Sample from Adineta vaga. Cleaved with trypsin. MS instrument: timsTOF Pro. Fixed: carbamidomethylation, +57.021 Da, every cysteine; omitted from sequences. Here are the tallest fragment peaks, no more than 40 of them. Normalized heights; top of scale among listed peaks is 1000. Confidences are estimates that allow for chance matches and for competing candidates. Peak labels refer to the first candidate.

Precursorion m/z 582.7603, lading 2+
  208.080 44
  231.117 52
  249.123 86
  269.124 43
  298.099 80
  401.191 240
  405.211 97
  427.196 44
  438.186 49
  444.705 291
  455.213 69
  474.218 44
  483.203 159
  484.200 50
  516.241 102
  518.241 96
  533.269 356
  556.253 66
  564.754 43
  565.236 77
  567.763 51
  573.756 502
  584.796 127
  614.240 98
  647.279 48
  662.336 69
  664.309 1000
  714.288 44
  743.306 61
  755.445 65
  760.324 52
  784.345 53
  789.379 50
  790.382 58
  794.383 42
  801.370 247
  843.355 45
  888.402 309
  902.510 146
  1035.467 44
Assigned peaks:
249.123	a2+
401.191	y6++
405.211	y3+
444.705	y7++
483.203	b4-H2O+
484.200	internal SHMQ
516.241	y4-NH3+
518.241	y8++
533.269	y4+
573.756	parent-H2O++
614.240	b5-H2O+
647.279	y5-NH3+
664.309	y5+
784.345	y6-NH3+
801.370	y6+
843.355	b7-H2O+
888.402	y7+
1035.467	y8+
Sequence: EFSHMQTER
P(correct): 0.99
Mods: none
Molecular formula: C48H73N15O17S
Monoisotopic mass: 1163.5030 Da
Precursor error: +2.7 ppm
Bonds covered: 6 of 8